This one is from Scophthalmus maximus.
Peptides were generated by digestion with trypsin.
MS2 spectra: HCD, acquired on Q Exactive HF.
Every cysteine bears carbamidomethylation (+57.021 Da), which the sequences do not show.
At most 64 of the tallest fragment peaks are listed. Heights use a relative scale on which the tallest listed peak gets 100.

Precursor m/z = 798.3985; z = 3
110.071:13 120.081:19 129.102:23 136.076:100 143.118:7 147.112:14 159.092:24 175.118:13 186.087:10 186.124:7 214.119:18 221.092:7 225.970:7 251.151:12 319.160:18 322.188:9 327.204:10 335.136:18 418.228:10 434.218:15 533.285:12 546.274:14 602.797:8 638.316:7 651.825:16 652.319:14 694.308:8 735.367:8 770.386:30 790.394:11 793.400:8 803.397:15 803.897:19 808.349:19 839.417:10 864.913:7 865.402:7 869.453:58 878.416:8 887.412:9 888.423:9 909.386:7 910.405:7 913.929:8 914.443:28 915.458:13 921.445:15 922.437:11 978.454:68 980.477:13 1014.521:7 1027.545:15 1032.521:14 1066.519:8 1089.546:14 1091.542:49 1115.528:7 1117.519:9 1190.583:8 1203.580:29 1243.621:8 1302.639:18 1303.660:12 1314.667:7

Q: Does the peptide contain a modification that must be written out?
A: Yes, this peptide carries deamidation on N5 and oxidation on M17.

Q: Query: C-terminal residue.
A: It is lysine (K).

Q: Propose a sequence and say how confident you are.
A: {"LHAIN[Deamidated]GYVYGNVLGLNM[Oxidation]EVGDK": "highly likely, 95%"}

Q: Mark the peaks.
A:
y1	147.112
y3	319.160
y4	418.228
y6	694.308
y7	808.349
y8	921.445
y9	978.454
y10	1091.542
y10 2+	546.274
y17 2+	922.437
b2	251.151
b3	322.188
b7	770.386
b8	869.453
b9	1032.521
b10	1089.546
b11	1203.580
b12	1302.639
b12 2+	651.825
b20 2+	1066.519
y1-H2O	129.102
y10-CH4SO	1027.545
y15-H2O 2+	803.397
y15-NH3 2+	803.897
y17-NH3 2+	913.929
b9-H2O	1014.521
b17-NH3 2+	915.458
b21-NH3 2+	1115.528
int NV-CO	186.124
int NV	214.119
int GY	221.092
int NVL	327.204
int YGN	335.136
imm(H)	110.071
imm(Y)	136.076

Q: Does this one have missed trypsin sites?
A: No, none.

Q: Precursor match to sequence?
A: The calculated m/z comes out at 798.3984, for an error of +0.2 ppm.

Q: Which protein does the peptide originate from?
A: ferroxidase (CP, A0A8D3DZD5), residues 959 to 980; the same sequence is also encoded elsewhere (other genes: 2).